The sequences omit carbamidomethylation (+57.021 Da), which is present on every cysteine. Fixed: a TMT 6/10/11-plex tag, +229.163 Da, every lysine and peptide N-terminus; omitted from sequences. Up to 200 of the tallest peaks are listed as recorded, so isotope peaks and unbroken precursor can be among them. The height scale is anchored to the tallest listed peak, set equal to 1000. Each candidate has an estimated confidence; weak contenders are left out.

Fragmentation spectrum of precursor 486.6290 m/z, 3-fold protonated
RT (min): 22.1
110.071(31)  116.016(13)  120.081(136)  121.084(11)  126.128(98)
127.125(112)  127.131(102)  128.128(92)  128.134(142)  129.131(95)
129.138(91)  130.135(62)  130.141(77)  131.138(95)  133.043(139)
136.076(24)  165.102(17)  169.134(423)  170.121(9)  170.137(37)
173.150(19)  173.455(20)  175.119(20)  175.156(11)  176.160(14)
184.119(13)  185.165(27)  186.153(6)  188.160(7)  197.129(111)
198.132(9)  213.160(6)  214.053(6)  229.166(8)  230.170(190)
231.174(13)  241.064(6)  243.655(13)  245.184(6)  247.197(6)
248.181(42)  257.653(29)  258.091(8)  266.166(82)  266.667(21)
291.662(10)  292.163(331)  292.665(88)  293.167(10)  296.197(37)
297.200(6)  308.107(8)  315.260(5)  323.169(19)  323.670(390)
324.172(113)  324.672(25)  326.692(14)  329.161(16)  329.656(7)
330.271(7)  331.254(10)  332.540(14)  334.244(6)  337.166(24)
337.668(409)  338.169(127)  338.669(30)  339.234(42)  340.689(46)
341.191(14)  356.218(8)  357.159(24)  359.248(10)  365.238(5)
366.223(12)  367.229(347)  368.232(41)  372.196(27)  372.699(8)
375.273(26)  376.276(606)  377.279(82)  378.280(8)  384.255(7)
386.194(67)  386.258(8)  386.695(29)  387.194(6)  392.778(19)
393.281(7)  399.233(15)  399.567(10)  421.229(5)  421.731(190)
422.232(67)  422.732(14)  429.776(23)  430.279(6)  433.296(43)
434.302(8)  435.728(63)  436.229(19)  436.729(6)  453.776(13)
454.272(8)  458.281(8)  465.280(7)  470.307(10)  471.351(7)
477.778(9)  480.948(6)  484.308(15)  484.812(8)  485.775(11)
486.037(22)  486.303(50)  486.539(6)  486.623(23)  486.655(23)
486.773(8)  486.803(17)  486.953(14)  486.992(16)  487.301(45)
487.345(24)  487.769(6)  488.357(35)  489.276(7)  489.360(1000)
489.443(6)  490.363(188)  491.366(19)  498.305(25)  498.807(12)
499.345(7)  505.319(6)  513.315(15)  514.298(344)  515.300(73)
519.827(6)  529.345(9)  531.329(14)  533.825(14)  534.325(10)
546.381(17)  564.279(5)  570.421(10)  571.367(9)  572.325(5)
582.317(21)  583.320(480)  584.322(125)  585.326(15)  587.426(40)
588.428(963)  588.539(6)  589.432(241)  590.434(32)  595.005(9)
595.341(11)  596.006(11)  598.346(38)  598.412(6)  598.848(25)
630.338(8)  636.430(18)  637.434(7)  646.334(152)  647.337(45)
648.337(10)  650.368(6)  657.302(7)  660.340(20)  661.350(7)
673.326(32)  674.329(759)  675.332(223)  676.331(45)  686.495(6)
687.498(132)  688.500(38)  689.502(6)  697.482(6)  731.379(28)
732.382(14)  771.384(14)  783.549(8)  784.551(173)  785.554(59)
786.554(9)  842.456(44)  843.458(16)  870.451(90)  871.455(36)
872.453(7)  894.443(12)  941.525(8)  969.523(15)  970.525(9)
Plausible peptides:
1. HFCPVVLK (prob. 0.99)
Calculated mass: 1456.8630 Da
Error: +1.5 ppm
Share of listed intensity explained: 72%
Cleavages seen: 7 of 7
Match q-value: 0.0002
Protein match: Adenylate kinase 9 (AK9, Q5TCS8)
Taxon: Homo sapiens
Residues whose order the peaks leave open: none
Explained peaks: 489.360 y2; 588.428 y3; 674.329 b3; 376.276 y1; 169.134 int PV-CO; 337.668 b3++; 367.229 b1; 514.298 b2; 589.432 y3 13C; 675.332 b3 13C; 230.170 cleaved tag; 490.363 y2 13C; 784.551 y5; 646.334 a3; 128.134 tag reporter; 133.043 immonium C(cam); 120.081 immonium F; 687.498 y4; 338.169 b3++ 13C; 127.125 tag reporter; 197.129 int PV; 127.131 tag reporter; 126.128 tag reporter; 129.131 tag reporter; 131.138 tag reporter; 128.128 tag reporter; 129.138 tag reporter; 870.451 b5; 377.279 y1 13C; 130.141 tag reporter; 515.300 b2 13C; 386.194 b4++; 435.728 b5++; 130.135 tag reporter; 785.554 y5 13C; 647.337 a3 13C; 676.331 b3 13C2; 842.456 a5; 339.234 a1; 368.232 b1 13C; 688.500 y4 13C; 296.197 int PVV; 170.137 int PV-CO 13C; 871.455 b5 13C; 590.434 y3 13C2; 110.071 immonium H; 338.669 b3++ 13C2; 257.653 b2++; 386.695 b4++ 13C; 185.165 int VL-CO; 357.159 int CPV; 491.366 y2 13C2; 436.229 b5++ 13C; 392.778 y5++; 843.458 a5 13C; 969.523 b6; 771.384 b4; 231.174 cleaved tag 13C; 184.119 b1++; 121.084 immonium F 13C; 359.248 y1-NH3; 570.421 y3-H2O; 648.337 a3 13C2; 970.525 b6 13C; 786.554 y5 13C2; 198.132 int PV 13C; 308.107 int FC; 941.525 a6; 258.091 int CP; 378.280 y1 13C2; 872.453 b5 13C2; 471.351 y2-H2O; 393.281 y5++ 13C; 245.184 y2++; 480.948 precursor-NH3+++; 297.200 int PVV 13C; 387.194 b4++ 13C2; 689.502 y4 13C2; 436.729 b5++ 13C2; 213.160 int VL

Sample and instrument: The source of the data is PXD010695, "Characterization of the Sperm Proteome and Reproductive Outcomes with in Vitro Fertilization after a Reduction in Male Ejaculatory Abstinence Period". Sampled organism(s): Homo sapiens. Sample conditions: material: sperm from semen; clinical group: normal. The protein sample was treated with trypsin for digestion. Instrument: Orbitrap Fusion (fragmentation by HCD).